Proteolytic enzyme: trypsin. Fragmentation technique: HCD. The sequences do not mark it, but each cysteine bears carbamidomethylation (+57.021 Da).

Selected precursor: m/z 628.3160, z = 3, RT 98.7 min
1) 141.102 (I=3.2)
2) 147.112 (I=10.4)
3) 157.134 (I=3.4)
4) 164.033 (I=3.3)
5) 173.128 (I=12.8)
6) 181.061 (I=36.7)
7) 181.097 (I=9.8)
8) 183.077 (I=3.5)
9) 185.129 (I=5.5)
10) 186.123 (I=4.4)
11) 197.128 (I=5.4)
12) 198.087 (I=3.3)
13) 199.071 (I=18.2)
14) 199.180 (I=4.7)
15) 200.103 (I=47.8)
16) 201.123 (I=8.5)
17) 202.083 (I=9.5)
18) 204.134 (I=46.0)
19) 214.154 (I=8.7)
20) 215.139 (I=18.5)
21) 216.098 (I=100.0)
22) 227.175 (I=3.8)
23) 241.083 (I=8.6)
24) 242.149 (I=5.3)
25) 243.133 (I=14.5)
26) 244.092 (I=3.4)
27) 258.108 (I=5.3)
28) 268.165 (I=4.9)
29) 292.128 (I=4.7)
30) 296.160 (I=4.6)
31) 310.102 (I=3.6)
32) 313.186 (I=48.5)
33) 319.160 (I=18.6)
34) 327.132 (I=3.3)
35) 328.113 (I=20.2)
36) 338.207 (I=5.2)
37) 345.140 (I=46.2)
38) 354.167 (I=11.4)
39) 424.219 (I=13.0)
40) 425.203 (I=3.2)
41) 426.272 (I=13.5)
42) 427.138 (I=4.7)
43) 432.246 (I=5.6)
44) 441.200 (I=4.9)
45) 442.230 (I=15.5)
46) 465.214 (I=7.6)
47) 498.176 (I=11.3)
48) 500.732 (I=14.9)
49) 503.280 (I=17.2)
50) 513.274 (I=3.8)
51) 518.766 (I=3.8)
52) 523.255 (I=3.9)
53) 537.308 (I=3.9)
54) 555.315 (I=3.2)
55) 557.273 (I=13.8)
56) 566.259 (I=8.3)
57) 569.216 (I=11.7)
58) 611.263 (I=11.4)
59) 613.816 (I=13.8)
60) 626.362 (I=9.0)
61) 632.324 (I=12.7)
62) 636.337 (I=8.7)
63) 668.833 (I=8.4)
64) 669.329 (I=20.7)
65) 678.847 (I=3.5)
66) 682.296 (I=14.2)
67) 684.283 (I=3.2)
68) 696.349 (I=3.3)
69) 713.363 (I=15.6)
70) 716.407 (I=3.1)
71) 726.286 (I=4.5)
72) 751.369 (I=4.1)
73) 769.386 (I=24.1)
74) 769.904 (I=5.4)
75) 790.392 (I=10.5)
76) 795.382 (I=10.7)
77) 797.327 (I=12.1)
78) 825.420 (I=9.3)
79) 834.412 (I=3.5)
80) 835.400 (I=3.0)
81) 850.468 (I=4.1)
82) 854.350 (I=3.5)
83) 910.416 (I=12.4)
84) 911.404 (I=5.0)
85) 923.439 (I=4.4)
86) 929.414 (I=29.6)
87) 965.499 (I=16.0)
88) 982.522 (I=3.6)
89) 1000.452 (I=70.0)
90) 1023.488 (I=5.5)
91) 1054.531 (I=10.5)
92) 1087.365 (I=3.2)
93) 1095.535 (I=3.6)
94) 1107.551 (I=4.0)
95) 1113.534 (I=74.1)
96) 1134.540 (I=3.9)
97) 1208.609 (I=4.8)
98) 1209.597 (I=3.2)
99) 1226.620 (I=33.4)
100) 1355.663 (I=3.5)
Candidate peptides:
1) SQELAQIIACHEALDGK (confidence 0.99)
Formula: C79H131N23O28S
Precursor error: +0.4 ppm
Backbone bonds with an ion: 14 of 16
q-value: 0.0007
From protein: Uncharacterized protein (Bd2383, Q6MKK5)
Position in protein: 31-47
Taxon: Bdellovibrio bacteriovorus
Neutral mass: 1881.926 Da
Peptide ends: one end was not made by the enzyme
Labelled peaks: 216.098 is b2, 1113.534 is y10, 1000.452 is y9, 313.186 is LAQ internal, 200.103 is AQ internal, 345.140 is b3, 204.134 is y2, 1226.620 is y11, 929.414 is y8, 769.386 is y7, 669.329 is y12-NH3(2+), 328.113 is b3-NH3, 319.160 is y3, 215.139 is EL-CO internal, 199.071 is b2-NH3, 503.280 is y5, 713.363 is y13(2+), 442.230 is QELA internal, 500.732 is y9(2+), 243.133 is EL internal, 613.816 is y11(2+), 557.273 is y10(2+), 426.272 is LAQI internal, 632.324 is y6, 498.176 is ACHE internal, 147.112 is y1, 825.420 is y15-H2O(2+), 214.154 is QI-CO internal, 668.833 is y12-H2O(2+), 465.214 is y8(2+), 432.246 is y4, 185.129 is LA internal, 769.904 is y14(2+), 242.149 is QI internal, 258.108 is QE internal, 911.404 is y8-H2O, 441.200 is b4-NH3, 1208.609 is y11-H2O, 427.138 is CHE internal, 199.180 is II-CO internal, 186.123 is y2-H2O, 751.369 is y7-H2O, 227.175 is II internal, 1095.535 is y10-H2O, 834.412 is y15(2+), 157.134 is LA-CO internal, 198.087 is b2-H2O, 327.132 is b3-H2O, 1209.597 is y11-NH3